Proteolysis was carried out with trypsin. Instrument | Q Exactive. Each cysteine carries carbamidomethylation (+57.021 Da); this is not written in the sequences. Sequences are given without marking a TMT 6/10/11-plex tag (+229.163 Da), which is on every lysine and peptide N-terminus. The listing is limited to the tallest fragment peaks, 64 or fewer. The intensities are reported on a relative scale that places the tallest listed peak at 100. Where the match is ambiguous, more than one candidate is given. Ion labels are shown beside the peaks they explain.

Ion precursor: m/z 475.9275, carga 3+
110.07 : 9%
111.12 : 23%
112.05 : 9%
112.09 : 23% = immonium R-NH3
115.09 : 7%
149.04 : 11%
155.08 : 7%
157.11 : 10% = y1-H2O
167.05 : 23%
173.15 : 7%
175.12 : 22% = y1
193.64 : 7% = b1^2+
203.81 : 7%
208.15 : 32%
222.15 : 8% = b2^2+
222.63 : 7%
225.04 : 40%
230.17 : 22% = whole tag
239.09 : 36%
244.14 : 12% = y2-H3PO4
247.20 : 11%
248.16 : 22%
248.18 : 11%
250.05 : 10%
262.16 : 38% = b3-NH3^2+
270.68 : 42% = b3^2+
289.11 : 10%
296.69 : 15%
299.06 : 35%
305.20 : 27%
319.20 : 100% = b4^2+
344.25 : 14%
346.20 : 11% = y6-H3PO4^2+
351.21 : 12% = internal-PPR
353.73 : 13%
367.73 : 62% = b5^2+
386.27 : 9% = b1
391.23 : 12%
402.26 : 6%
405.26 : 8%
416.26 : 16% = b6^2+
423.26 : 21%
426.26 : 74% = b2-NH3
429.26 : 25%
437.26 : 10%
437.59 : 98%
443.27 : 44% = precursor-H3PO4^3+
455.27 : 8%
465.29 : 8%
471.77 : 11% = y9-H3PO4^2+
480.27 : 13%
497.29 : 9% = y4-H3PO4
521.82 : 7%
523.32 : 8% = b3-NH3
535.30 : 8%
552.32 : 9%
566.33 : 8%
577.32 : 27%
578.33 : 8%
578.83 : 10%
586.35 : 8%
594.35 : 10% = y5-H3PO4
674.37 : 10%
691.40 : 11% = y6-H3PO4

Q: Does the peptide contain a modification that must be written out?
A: Modified: yes (phosphorylation on S9).

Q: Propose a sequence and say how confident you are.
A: RGPPPPPRS(+79.97)R - 99%

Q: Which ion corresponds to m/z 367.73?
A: m/z 367.73 is due to b5^2+, that is, the first 5 residues (RGPPP), charge 2+.

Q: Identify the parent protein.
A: RNA-binding motif protein, X chromosome (RBMX, P38159), residues 94 to 103.

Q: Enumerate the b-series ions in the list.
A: b1, b2, b3, b4, b5 and b6.